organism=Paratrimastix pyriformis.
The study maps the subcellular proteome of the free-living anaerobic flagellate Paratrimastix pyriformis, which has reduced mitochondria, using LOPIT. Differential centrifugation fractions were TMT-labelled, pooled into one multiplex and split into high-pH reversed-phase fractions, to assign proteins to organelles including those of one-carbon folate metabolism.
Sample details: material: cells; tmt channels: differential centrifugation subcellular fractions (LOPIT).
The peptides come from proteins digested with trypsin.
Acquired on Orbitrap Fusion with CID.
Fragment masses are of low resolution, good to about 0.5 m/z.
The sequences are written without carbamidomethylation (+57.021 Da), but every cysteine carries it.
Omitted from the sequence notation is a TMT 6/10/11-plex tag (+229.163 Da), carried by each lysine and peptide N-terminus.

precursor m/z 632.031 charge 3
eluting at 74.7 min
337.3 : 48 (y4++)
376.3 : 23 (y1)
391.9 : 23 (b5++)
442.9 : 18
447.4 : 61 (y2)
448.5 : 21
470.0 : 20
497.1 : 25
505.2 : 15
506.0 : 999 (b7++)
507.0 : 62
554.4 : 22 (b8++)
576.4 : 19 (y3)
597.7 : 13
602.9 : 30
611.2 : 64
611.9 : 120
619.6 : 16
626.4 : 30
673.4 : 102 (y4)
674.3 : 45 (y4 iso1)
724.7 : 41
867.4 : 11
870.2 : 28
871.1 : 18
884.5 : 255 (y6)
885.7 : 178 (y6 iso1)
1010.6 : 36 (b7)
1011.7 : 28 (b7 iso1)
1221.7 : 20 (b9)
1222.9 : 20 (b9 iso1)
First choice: LRPGEIDPNPEAK
Estimated confidence: 0.99
Modified residues: only the fixed ones | Molecular formula: C78[13C]8H142N20[15N]2O25 | Theoretical neutral mass: 1893.0726 Da | Backbone bonds with an ion: 7 of 12 | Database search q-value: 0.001 | Protein: Pre-mRNA-splicing factor cef-1 (PAPYR_7033, A0ABQ8UDV5) | Protein positions: 101-113